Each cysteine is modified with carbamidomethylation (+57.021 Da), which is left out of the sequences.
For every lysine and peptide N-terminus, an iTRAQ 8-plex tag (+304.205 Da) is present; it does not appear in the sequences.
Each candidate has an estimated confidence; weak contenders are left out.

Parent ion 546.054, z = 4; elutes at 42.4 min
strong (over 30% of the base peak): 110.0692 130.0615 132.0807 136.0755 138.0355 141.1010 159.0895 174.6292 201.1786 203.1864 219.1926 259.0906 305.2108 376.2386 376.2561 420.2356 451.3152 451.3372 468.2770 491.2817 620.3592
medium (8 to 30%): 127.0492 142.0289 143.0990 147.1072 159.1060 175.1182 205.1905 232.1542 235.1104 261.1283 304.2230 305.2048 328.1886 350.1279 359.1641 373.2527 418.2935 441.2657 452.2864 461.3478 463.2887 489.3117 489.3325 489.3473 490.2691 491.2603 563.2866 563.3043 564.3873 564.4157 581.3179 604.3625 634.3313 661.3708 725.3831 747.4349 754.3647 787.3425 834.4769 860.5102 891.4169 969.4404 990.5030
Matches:
* DALGN[+0.9840]DVLAEQWLK - 50%
* other - 50%
Peaks accounted for:
mz,ion
159.0895,imm W
305.2108,cleaved tag
420.2356,b1
451.3152,y1
463.2887,a2
491.2817,b2
604.3625,b3
661.3708,b4
990.5030,b7

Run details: The sample material stems from Arachis hypogaea. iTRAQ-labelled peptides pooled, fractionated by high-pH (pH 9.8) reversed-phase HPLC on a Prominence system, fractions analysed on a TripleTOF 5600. Sample conditions: run type: fraction series; material: shell; extract: high-pH reversed-phase peptide fraction; itraq channels: mixed treatment conditions. Protease: trypsin. MS/MS acquired on TripleTOF 5600.